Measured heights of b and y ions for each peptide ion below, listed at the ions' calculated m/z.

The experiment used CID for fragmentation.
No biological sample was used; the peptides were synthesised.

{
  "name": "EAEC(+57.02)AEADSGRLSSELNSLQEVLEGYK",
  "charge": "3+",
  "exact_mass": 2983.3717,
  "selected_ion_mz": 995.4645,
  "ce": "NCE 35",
  "ions": [[310.18, 3, "y2"], [330.13, 6, "b3"], [354.70, 3, "y6^2"], [367.20, 33, "y3"], [483.25, 5, "y8^2"], [490.16, 6, "b4"], [496.24, 41, "y4"], [539.79, 3, "y9^2"], [561.20, 9, "b5"], [583.31, 11, "y10^2"], [588.73, 5, "b11^2"], [609.32, 56, "y5"], [640.33, 5, "y11^2"], [645.27, 11, "b12^2"], [688.79, 11, "b13^2"], [690.24, 20, "b6"], [696.87, 11, "y12^2"], [708.39, 33, "y6"], [732.31, 11, "b14^2"], [761.28, 15, "b7"], [796.83, 45, "b15^2"], [804.91, 8, "y14^2"], [837.44, 67, "y7"], [848.43, 8, "y15^2"], [853.37, 50, "b16^2"], [876.30, 14, "b8"], [904.97, 9, "y16^2"], [910.39, 65, "b17^2"], [953.91, 55, "b18^2"], [963.34, 15, "b9"], [965.49, 100, "y8"], [1010.45, 9, "b19^2"], [1011.53, 27, "y18^2"], [1020.36, 5, "b10"], [1055.04, 56, "y19^2"], [1074.48, 32, "b20^2"], [1078.58, 48, "y9"], [1112.56, 65, "y20^2"], [1139.00, 50, "b21^2"], [1148.08, 36, "y21^2"], [1165.61, 70, "y10"], [1176.46, 15, "b11"], [1188.53, 52, "b22^2"], [1212.60, 74, "y22^2"], [1245.08, 21, "b23^2"], [1248.12, 50, "y23^2"], [1279.65, 73, "y11"], [1289.54, 14, "b12"], [1309.60, 56, "b24^2"], [1328.13, 45, "y24^2"], [1338.11, 6, "b25^2"], [1376.57, 21, "b13"], [1392.74, 32, "y12"], [1428.17, 3, "y26^2"], [1463.61, 6, "b14"], [1521.78, 6, "y13"], [1592.65, 9, "b15"], [1608.81, 6, "y14"], [1695.84, 3, "y15"], [1705.73, 6, "b16"]]
}

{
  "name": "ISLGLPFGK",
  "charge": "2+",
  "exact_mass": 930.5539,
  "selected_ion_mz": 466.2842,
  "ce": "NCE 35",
  "ions": [[147.11, 2, "y1"], [201.12, 33, "b2"], [204.13, 2, "y2"], [314.21, 4, "b3"], [351.20, 2, "y3"], [366.23, 27, "y7^2"], [371.23, 8, "b4"], [409.74, 4, "y8^2"], [448.26, 63, "y4"], [484.31, 16, "b5"], [561.34, 10, "y5"], [581.37, 2, "b6"], [618.36, 60, "y6"], [731.45, 100, "y7"], [818.48, 25, "y8"]]
}

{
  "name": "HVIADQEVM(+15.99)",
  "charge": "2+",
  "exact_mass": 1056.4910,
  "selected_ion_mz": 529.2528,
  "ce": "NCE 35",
  "ions": [[166.05, 43, "y1"], [237.13, 2, "b2"], [265.12, 16, "y2"], [332.67, 2, "b6^2"], [350.22, 3, "b3"], [394.16, 4, "y3"], [397.20, 5, "b7^2"], [421.26, 5, "b4"], [446.73, 12, "b8^2"], [522.22, 4, "y4"], [536.28, 3, "b5"], [637.25, 2, "y5"], [664.34, 6, "b6"], [708.29, 4, "y6"], [793.38, 26, "b7"], [821.37, 1, "y7"], [892.45, 100, "b8"]]
}

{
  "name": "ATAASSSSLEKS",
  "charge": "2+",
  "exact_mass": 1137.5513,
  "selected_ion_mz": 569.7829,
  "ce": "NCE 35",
  "ions": [[173.09, 5, "b2"], [234.14, 27, "y2"], [244.13, 7, "b3"], [315.17, 24, "b4"], [363.19, 14, "y3"], [402.20, 16, "b5"], [412.70, 1, "y8^2"], [448.22, 1, "y9^2"], [476.27, 8, "y4"], [483.74, 26, "y10^2"], [489.23, 11, "b6"], [517.26, 100, "b11^2"], [534.26, 10, "y11^2"], [563.30, 6, "y5"], [576.26, 3, "b7"], [650.34, 25, "y6"], [663.29, 4, "b8"], [737.37, 47, "y7"], [776.38, 11, "b9"], [824.40, 94, "y8"], [895.44, 38, "y9"], [905.42, 85, "b10"], [966.47, 55, "y10"], [1033.52, 6, "b11"]]
}

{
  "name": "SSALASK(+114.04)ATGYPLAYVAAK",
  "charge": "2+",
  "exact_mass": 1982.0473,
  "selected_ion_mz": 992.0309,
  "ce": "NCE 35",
  "ions": [[289.19, 4, "y3"], [359.19, 2, "b4"], [388.26, 11, "y4"], [430.23, 7, "b5"], [466.25, 2, "b9^2"], [494.76, 1, "b10^2"], [498.28, 3, "y9^2"], [517.26, 5, "b6"], [551.32, 16, "y5"], [576.29, 1, "b11^2"], [622.36, 12, "y6"], [624.81, 1, "b12^2"], [681.36, 1, "b13^2"], [716.88, 3, "b14^2"], [733.90, 5, "y13^2"], [735.44, 3, "y7"], [759.40, 19, "b7"], [777.42, 19, "y14^2"], [798.41, 2, "b15^2"], [812.94, 13, "y15^2"], [830.44, 20, "b8"], [832.49, 100, "y8"], [847.94, 3, "b16^2"], [869.48, 12, "y16^2"], [883.46, 9, "b17^2"], [905.00, 9, "y17^2"], [918.98, 2, "b18^2"], [931.48, 25, "b9"], [948.51, 3, "y18^2"], [995.56, 4, "y9"], [1052.58, 74, "y10"], [1151.57, 37, "b11"], [1153.63, 85, "y11"], [1224.66, 84, "y12"], [1248.62, 1, "b12"], [1361.71, 6, "b13"], [1432.74, 12, "b14"], [1466.80, 14, "y13"], [1553.83, 20, "y14"], [1595.81, 8, "b15"], [1624.87, 8, "y15"], [1694.87, 12, "b16"], [1765.91, 4, "b17"], [1836.95, 2, "b18"]]
}

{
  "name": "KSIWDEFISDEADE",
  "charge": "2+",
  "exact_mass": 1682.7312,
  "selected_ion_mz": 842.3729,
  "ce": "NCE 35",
  "ions": [[263.09, 5, "y2"], [329.22, 2, "b3"], [334.12, 4, "y3"], [463.17, 4, "y4"], [515.30, 7, "b4"], [578.19, 4, "y5"], [611.29, 3, "b10^2"], [630.32, 8, "b5"], [665.23, 39, "y6"], [675.81, 13, "b11^2"], [711.33, 13, "b12^2"], [759.37, 23, "b6"], [768.85, 30, "b13^2"], [778.31, 23, "y7"], [906.44, 27, "b7"], [925.38, 13, "y8"], [1019.52, 100, "b8"], [1054.42, 5, "y9"], [1106.55, 18, "b9"], [1169.45, 5, "y10"], [1221.58, 12, "b10"], [1350.62, 17, "b11"], [1355.53, 5, "y11"], [1421.66, 24, "b12"], [1536.69, 2, "b13"]]
}

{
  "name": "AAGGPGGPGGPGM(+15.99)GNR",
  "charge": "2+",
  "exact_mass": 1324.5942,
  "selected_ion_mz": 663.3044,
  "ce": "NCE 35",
  "ions": [[257.12, 1, "b4"], [346.18, 9, "y3"], [354.18, 2, "b5"], [411.20, 8, "b6"], [429.70, 7, "y9^2"], [458.21, 4, "y10^2"], [468.22, 16, "b7"], [493.22, 3, "y4"], [535.25, 100, "y12^2"], [550.24, 2, "y5"], [563.76, 44, "y13^2"], [565.27, 3, "b8"], [592.27, 68, "y14^2"], [622.29, 13, "b9"], [627.79, 9, "y15^2"], [647.29, 28, "y6"], [679.32, 4, "b10"], [704.31, 20, "y7"], [761.34, 6, "y8"], [858.39, 82, "y9"], [915.41, 23, "y10"], [972.43, 6, "y11"], [980.43, 5, "b13"], [1037.45, 1, "b14"], [1069.48, 10, "y12"], [1151.49, 4, "b15"], [1183.53, 2, "y14"]]
}

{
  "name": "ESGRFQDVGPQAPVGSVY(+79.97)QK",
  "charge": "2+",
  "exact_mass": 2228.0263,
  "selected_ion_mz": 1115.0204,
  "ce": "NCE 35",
  "ions": [[430.20, 2, "b4"], [518.20, 20, "y3"], [537.25, 1, "b10^2"], [577.27, 2, "b5"], [617.27, 6, "y4"], [704.30, 10, "y5"], [705.33, 12, "b6"], [761.32, 36, "y6"], [762.86, 13, "y14^2"], [763.37, 1, "b15^2"], [820.36, 53, "b7"], [826.89, 1, "y15^2"], [856.42, 2, "b17^2"], [860.39, 6, "y7"], [900.42, 2, "y16^2"], [919.43, 34, "b8"], [957.44, 80, "y8"], [976.45, 15, "b9"], [978.47, 4, "y17^2"], [1006.98, 16, "y18^2"], [1028.48, 30, "y9"], [1041.97, 13, "b19^2"], [1050.50, 16, "y19^2"], [1073.50, 2, "b10"], [1156.54, 3, "y10"], [1201.56, 11, "b11"], [1253.59, 28, "y11"], [1272.60, 38, "b12"], [1310.61, 65, "y12"], [1409.68, 100, "y13"], [1468.72, 16, "b14"], [1524.71, 15, "y14"], [1525.74, 16, "b15"], [1612.77, 2, "b16"], [1711.84, 8, "b17"], [1799.84, 4, "y16"]]
}

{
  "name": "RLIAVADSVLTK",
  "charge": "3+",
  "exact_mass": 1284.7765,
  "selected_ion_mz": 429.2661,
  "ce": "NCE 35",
  "ions": [[147.11, 8, "y1"], [227.66, 5, "b4^2"], [248.16, 12, "y2"], [270.19, 3, "b2"], [274.18, 2, "y5^2"], [277.19, 41, "b5^2"], [312.71, 78, "b6^2"], [331.69, 19, "y6^2"], [361.24, 22, "y3"], [367.21, 77, "y7^2"], [370.23, 12, "b7^2"], [383.28, 9, "b3"], [413.74, 19, "b8^2"], [416.74, 33, "y8^2"], [452.26, 2, "y9^2"], [454.31, 96, "b4"], [460.31, 13, "y4"], [463.28, 22, "b9^2"], [508.80, 2, "y10^2"], [519.82, 30, "b10^2"], [547.34, 21, "y5"], [553.38, 100, "b5"], [565.34, 1, "y11^2"], [570.34, 16, "b11^2"], [624.42, 10, "b6"], [662.37, 66, "y6"], [733.41, 44, "y7"], [739.45, 2, "b7"], [826.48, 2, "b8"], [832.48, 1, "y8"], [925.55, 1, "b9"]]
}

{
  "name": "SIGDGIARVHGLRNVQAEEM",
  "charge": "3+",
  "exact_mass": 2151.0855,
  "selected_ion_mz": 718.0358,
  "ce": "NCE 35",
  "ions": [[279.10, 2, "y2"], [373.17, 2, "b4"], [479.18, 2, "y4"], [503.78, 4, "b10^2"], [607.24, 2, "y5"], [642.31, 2, "y11^2"], [666.88, 2, "b13^2"], [770.42, 2, "b8"], [773.43, 12, "b15^2"], [805.41, 9, "y14^2"], [837.46, 41, "b16^2"], [861.96, 3, "y15^2"], [869.48, 2, "b9"], [872.98, 28, "b17^2"], [890.47, 26, "y16^2"], [937.50, 85, "b18^2"], [947.98, 6, "y17^2"], [976.45, 100, "y8"], [1002.02, 65, "b19^2"], [1146.56, 3, "y10"]]
}

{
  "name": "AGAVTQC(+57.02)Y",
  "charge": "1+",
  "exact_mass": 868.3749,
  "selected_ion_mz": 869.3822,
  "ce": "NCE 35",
  "ions": [[299.17, 6, "b4"], [342.11, 44, "y2"], [400.22, 12, "b5"], [470.17, 39, "y3"], [528.28, 55, "b6"], [571.22, 81, "y4"], [670.29, 84, "y5"], [688.31, 100, "b7"], [741.32, 11, "y6"], [798.35, 2, "y7"]]
}

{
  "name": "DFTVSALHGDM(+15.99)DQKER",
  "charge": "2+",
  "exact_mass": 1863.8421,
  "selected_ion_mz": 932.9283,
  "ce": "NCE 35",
  "ions": [[304.16, 5, "y2"], [432.26, 3, "y3"], [560.32, 33, "y4"], [566.25, 8, "y9^2"], [621.29, 5, "b6"], [622.79, 3, "y10^2"], [653.27, 31, "b12^2"], [658.31, 5, "y11^2"], [675.34, 5, "y5"], [701.82, 10, "y12^2"], [717.30, 3, "b13^2"], [734.37, 8, "b7"], [751.36, 5, "y13^2"], [781.35, 100, "b14^2"], [801.88, 8, "y14^2"], [822.38, 23, "y6"], [871.43, 23, "b8"], [875.41, 36, "y15^2"], [994.43, 41, "y8"], [1043.48, 21, "b10"], [1131.48, 41, "y9"], [1244.57, 13, "y10"], [1305.54, 21, "b12"], [1315.61, 8, "y11"], [1402.64, 10, "y12"]]
}